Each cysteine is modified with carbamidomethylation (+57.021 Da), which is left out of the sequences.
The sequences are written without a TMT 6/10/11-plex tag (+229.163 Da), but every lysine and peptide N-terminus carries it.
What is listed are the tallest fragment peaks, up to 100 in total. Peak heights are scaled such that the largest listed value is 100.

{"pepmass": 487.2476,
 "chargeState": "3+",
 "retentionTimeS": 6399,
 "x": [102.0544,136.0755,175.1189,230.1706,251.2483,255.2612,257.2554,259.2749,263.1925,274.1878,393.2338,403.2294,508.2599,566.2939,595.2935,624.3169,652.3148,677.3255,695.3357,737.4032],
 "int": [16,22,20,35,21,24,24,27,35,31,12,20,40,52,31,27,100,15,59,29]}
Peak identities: [(175.1189, "y1"), (274.1878, "y2"), (403.2294, "y3"), (566.2939, "y4"), (695.3357, "y5"), (393.2338, "b1"), (508.2599, "b2"), (595.2935, "b3"), (652.3148, "b4"), (677.3255, "y5-H2O"), (624.3169, "a4"), (102.0544, "Imm-E"), (136.0755, "Imm-Y"), (230.1706, "cleaved tag")]
Possible identities: {"YDSGLEYEVR": 0.99}
Mods: only the fixed ones
Elemental formula: C62[13C]4H99N14[15N]O22
Calculated mass: 1458.7194 Da
Intensity explained: 75%
Backbone bonds with an ion: 9 of 9
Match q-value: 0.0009
Observed mass: 1458.721 Da
Stretches of unproven order: none

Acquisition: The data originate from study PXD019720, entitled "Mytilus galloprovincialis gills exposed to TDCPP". The sample material stems from Mytilus galloprovincialis. Recorded for this sample: run type: fraction series; material: gills; mixed conditions: control, solvent control (acetone) and TDCPP 10 µg/L at 7 and 28 days; extract: high pH reversed-phase peptide fraction; fraction: fraction 1. Enzymatic digestion was performed using trypsin. Instrument: LTQ Orbitrap Elite.